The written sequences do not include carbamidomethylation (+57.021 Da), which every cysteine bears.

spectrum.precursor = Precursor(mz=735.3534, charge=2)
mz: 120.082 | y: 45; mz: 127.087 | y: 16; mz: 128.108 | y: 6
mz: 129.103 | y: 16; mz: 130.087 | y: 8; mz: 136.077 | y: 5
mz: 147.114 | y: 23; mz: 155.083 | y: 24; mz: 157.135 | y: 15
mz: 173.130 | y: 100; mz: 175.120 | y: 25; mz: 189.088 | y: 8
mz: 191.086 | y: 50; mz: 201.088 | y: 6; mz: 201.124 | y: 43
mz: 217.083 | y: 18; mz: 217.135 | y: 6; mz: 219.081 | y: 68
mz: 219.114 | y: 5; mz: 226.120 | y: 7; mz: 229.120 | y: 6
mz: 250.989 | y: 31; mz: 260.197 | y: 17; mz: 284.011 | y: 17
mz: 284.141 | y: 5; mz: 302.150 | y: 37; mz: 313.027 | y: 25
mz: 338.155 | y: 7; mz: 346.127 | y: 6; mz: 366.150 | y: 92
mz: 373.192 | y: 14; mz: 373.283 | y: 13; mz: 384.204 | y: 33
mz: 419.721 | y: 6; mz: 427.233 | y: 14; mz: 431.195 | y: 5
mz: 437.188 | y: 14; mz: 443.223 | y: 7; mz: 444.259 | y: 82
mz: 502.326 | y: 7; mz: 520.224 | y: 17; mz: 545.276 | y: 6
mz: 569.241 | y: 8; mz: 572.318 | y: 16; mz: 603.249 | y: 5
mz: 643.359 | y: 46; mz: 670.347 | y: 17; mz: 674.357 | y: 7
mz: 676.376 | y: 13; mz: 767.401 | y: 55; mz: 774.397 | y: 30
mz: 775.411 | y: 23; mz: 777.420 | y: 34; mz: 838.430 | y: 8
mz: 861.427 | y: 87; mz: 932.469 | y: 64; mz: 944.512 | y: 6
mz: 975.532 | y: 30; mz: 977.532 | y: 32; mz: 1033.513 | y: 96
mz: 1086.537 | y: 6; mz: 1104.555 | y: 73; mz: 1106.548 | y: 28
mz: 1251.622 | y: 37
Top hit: M(+15.99)AFATASMAQPATR
Reliability: 0.99
Modified residues: oxidation on M1
Molecular formula: C61H100N18O20S2
Calculated mass: 1468.6803 Da
Precursor error: +8.1 ppm
Matched intensity: 57%
Bond coverage: 10 of 13
From protein: Ribonuclease P protein subunit p25 (RPP25, Q9BUL9)
Organism: Homo sapiens
Order not shown by the fragments: M1-A2, P11-T13
Fragment ions: 120.082 is imm F; 155.083 is b2-CH4SO; 175.120 is y1; 191.086 is a2; 219.081 is b2; 219.114 is int(AF); 226.120 is int(QP); 302.150 is b3-CH4SO; 338.155 is a3; 366.150 is b3; 373.192 is b4-CH4SO; 427.233 is y4-NH3; 437.188 is b4; 444.259 is y4; 520.224 is b5-H2O; 545.276 is b6-CH4SO; 572.318 is y5; 643.359 is y6; 774.397 is y7; 861.427 is y8; 932.469 is y9; 1033.513 is y10; 1086.537 is y11-H2O; 1104.555 is y11; 1251.622 is y12

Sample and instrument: The sample originates from Homo sapiens. Fragmentation | HCD.